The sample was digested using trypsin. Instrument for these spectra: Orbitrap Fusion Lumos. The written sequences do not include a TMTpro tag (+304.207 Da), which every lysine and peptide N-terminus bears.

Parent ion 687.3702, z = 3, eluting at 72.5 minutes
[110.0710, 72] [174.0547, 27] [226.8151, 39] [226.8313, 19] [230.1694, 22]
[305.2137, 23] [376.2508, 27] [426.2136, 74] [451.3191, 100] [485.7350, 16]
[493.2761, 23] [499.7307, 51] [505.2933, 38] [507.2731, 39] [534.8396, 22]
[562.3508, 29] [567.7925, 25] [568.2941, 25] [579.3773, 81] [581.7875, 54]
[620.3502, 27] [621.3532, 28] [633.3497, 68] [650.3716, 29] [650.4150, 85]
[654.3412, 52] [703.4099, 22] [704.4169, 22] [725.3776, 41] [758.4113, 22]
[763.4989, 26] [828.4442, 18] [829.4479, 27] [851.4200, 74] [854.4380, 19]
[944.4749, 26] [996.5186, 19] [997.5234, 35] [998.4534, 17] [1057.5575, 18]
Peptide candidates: {"AEQW[Dioxidation]M[Oxidation]LDALAQK": "moderate, 75%", "AEQW[Dioxidation]M[Oxidation]IDALAQK": "very weak, 15%"}
Mass alone cannot separate the I and L versions.
Neutral mass: 2059.089 Da
Annotation for the first candidate:
[110.0710, 72] [n/a] [174.0547, 27] [n/a] [226.8151, 39] [n/a] [226.8313, 19] [n/a] [230.1694, 22] [n/a]
[305.2137, 23] [cleaved tag] [376.2508, 27] [b1] [426.2136, 74] [n/a] [451.3191, 100] [y1] [485.7350, 16] [n/a]
[493.2761, 23] [n/a] [499.7307, 51] [n/a] [505.2933, 38] [b2] [507.2731, 39] [n/a] [534.8396, 22] [n/a]
[562.3508, 29] [y2-NH3] [567.7925, 25] [n/a] [568.2941, 25] [n/a] [579.3773, 81] [y2] [581.7875, 54] [n/a]
[620.3502, 27] [n/a] [621.3532, 28] [n/a] [633.3497, 68] [b3] [650.3716, 29] [n/a] [650.4150, 85] [y3]
[654.3412, 52] [n/a] [703.4099, 22] [n/a] [704.4169, 22] [n/a] [725.3776, 41] [n/a] [758.4113, 22] [n/a]
[763.4989, 26] [y4] [828.4442, 18] [n/a] [829.4479, 27] [n/a] [851.4200, 74] [b4] [854.4380, 19] [n/a]
[944.4749, 26] [n/a] [996.5186, 19] [n/a] [997.5234, 35] [n/a] [998.4534, 17] [b5] [1057.5575, 18] [n/a]